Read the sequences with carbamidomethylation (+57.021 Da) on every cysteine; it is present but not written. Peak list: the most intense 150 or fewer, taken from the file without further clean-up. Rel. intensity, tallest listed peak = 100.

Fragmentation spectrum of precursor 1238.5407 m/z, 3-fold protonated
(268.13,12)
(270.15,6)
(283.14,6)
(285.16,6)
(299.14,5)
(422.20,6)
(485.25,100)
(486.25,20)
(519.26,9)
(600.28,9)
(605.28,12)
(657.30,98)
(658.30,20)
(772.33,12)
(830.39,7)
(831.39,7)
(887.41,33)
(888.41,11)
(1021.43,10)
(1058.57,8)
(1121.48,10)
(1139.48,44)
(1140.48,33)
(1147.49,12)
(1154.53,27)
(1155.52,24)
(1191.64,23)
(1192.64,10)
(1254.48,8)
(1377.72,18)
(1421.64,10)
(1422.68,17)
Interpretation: GPQGHQGPAGPP(ox)GP(ox)PGPPGP(ox)PGVSGGGYDFGYDGDFYR
Reliability: 0.10
Alternative assignments: GPQGHQGPAGP(ox)PGPP(ox)GPPGP(ox)PGVSGGGYDFGYDGDFYR, 0.10; GPQGHQGPAGP(ox)PGP(ox)PGPPGPP(ox)GVSGGGYDFGYDGDFYR, 0.10
The peaks do not settle the modification site.
What each peak is (top candidate): internal-GPP(ox) at 268.13, b_3 at 283.14, internal-PGP(ox)PG at 422.20, y_3 at 485.25, y_3 iso1 at 486.25, internal-P(ox)PGPPG at 519.26, y_4 at 600.28, b_6 at 605.28, y_5 at 657.30, y_5 iso1 at 658.30, y_6 at 772.33, b_9 at 830.39, b_10 at 887.41, b_10 iso1 at 888.41, y_19++ at 1021.43, y_9-H2O at 1121.48, y_9 at 1139.48, b_13 at 1154.53, y_10 at 1254.48, b_16 at 1421.64

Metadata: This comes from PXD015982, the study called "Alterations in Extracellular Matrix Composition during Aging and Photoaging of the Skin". The sample was sourced from Homo sapiens. Sample details: material: skin, inner arm (sun-protected); extract: insoluble ECM fraction (CNBr digest). The proteins had been digested by trypsin. MS/MS acquired on LTQ Orbitrap Velos.